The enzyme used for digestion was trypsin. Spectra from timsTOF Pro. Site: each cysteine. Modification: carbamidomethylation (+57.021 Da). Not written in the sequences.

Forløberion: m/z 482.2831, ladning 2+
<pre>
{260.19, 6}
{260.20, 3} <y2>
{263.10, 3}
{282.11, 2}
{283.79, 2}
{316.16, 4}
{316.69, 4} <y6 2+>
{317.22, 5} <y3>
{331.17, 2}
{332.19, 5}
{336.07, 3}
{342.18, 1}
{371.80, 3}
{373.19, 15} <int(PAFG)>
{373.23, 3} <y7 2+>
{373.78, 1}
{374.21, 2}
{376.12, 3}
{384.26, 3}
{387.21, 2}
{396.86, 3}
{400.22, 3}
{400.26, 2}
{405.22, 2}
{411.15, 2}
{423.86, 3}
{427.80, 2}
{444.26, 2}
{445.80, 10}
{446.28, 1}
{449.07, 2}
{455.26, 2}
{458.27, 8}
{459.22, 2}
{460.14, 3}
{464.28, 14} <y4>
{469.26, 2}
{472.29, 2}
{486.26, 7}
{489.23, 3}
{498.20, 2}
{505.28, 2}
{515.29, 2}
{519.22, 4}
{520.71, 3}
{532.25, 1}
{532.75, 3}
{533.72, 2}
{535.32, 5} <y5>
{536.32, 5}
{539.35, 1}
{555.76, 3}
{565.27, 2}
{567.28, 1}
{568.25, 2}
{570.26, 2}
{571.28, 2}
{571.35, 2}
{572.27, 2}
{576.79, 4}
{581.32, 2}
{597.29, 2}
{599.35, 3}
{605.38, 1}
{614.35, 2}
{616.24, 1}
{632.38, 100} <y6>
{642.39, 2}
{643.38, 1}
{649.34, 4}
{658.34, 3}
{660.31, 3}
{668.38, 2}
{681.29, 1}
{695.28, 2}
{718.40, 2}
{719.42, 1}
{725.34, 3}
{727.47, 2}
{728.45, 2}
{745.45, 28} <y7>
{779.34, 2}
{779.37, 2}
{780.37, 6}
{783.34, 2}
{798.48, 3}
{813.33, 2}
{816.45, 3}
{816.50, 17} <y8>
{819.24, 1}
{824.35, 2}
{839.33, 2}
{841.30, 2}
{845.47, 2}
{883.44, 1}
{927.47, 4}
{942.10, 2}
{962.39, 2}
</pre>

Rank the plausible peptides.
FALPAFGLK
Certainty: secure, 99%

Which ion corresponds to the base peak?
m/z 632.38 is y6: the last 6 residues (PAFGLK), charge 1+.

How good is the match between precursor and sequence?
The mass error is -7.6 ppm, as the calculated m/z is 482.2867.